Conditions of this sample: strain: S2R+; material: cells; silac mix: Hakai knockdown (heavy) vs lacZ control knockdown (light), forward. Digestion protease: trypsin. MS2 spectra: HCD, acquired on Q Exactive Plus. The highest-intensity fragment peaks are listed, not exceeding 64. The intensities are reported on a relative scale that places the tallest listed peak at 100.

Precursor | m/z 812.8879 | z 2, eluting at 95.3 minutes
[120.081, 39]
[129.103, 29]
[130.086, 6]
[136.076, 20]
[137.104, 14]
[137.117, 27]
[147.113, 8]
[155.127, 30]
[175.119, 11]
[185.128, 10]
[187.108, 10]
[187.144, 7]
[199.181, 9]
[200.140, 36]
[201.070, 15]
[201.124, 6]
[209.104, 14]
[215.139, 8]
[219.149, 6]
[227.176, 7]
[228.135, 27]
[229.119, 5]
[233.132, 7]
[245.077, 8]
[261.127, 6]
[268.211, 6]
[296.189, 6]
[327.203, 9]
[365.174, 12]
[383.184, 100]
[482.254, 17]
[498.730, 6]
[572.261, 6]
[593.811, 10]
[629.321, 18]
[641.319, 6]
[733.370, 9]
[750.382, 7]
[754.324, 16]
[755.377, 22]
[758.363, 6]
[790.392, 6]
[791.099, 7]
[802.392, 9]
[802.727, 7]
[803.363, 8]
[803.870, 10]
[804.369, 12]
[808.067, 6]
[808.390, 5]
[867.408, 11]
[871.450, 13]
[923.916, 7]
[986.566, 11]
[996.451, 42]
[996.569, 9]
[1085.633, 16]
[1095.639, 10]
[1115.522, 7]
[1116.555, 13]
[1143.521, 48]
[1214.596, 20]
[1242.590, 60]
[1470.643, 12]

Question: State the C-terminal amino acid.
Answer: K = lysine.

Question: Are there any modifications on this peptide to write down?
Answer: Yes, this peptide has a heavy SILAC label on R4, N-ethylmaleimide on C11 and a heavy SILAC label on K12.

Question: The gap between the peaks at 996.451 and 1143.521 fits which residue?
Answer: The gap comes to 147.070. The residue that fits is phenylalanine (F), residue mass 147.068.

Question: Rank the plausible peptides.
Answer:
1) DVER(+10.01)EDIEFVC(+125.05)K(+8.01) (prob. 0.99)

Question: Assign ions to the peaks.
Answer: y1 +K(+8.01) (155.127), y2 +C(+125.05) (383.184), y3 +V (482.254), y4 +F (629.321), y5 +E (758.363), y6 +I (871.450), y8 +ED (1115.522), y9++ +R(+10.01) (641.319), y11++ +VE (755.377), b6 (754.324), b7 +I (867.408), b8 +E (996.451), b8++ (498.730), b9 +F (1143.521), b9++ (572.261), b10 +V (1242.590), b11 +C(+125.05) (1470.643), y1-H2O (137.117), y2-H2O (365.174), a2 (187.108), a10 (1214.596), precursor-NH3++ (804.369), int. VE-CO (201.124), int. VE (229.119), int. ED (245.077), F immonium (120.081)

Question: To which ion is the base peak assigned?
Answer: The peak at m/z 383.184 belongs to y2, i.e. the last 2 residues (CK), charge 1+.

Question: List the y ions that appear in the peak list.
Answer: y1, y2, y3, y4, y5, y6, y8, y9 and y11.

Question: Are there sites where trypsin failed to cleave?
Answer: Count: 0.

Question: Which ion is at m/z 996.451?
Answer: The peak at m/z 996.451 is the ion b8, which here means the first 8 residues (DVEREDIE), charge 1+.